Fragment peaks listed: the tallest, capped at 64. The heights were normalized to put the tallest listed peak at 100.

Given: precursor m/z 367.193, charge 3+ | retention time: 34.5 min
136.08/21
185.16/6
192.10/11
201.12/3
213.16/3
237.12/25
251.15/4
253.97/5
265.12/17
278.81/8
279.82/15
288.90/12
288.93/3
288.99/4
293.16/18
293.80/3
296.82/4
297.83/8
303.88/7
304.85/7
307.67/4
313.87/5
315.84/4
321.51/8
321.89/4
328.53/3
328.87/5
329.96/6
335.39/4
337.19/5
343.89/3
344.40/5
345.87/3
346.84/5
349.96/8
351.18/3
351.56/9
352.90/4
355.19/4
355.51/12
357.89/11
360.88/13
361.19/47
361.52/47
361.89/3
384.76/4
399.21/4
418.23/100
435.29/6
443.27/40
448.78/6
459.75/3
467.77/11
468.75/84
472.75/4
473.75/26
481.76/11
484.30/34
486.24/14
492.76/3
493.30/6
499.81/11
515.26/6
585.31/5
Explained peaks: y3 (399.21), y4 (486.24), y5 (585.31), y5++ (293.16), y7++ (418.23), y8++ (468.75), b2 (265.12), b4 (515.26), b5++ (307.67), b6++ (351.18), b8++ (472.75), y8-H2O++ (459.75), a2 (237.12), prec-H2O+++ (361.19), prec-NH3+++ (361.52), LH internal (251.15), Imm-Y (136.08)
Putative IDs: {"YTLHVSSRH": "99%"}
Modified residues: none
Formula: C48H74N16O14
Calculated monoisotopic mass: 1098.5570 Da
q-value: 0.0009
Protein: Ceroid-lipofuscinosis neuronal protein 6 (CLN6, Q9NWW5)
Species: Homo sapiens
Observed mass: 1098.557 Da
Residues the ladder does not order: L3-H4, S7-R8

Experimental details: The analysed material came from Homo sapiens. Sample details: material: peripheral blood mononuclear cells; clinical group: acute myeloid leukemia; extract: HLA-bound peptides (immunoprecipitation). No protease digestion was performed before the peptides were measured. The peptide ions were fragmented by CID.